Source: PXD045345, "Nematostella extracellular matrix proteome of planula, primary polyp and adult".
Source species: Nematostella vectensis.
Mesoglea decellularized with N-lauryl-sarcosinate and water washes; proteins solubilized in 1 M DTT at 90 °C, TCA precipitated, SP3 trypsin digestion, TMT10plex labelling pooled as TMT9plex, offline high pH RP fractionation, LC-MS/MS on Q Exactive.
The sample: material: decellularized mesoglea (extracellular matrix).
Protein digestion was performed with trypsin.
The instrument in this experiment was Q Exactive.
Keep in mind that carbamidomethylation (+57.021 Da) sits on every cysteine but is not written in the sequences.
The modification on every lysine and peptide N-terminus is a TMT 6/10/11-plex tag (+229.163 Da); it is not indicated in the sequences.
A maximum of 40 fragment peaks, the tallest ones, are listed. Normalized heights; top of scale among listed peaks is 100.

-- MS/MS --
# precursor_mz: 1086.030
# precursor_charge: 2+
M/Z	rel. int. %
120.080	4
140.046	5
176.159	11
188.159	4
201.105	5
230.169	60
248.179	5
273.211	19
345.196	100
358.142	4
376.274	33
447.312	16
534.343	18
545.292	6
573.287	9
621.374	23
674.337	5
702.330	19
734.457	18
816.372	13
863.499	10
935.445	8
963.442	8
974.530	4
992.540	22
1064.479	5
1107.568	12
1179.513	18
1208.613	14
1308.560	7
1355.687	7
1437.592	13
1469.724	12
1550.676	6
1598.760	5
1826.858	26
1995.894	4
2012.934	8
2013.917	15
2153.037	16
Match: DPMENFTDEELSSAK
Estimated confidence: firm
Modified residues: only the fixed ones
Chemical formula: C87[13C]8H149N19[15N]2O34S
Cleavages seen: 13 of 14
From protein: Cell division cycle 5-related protein (cdc5l, A7SD85)
Labelled peaks:
120.080 immonium F
230.169 intact tag
345.196 b1
358.142 int(PME)
376.274 y1
447.312 y2
534.343 y3
545.292 a3
573.287 b3
621.374 y4
674.337 a4
702.330 b4
734.457 y5
816.372 b5
863.499 y6
935.445 a6
963.442 b6
974.530 y7-H2O
992.540 y7
1064.479 b7
1107.568 y8
1179.513 b8
1208.613 y9
1308.560 b9
1355.687 y10
1437.592 b10
1469.724 y11
1550.676 b11
1598.760 y12
1826.858 y14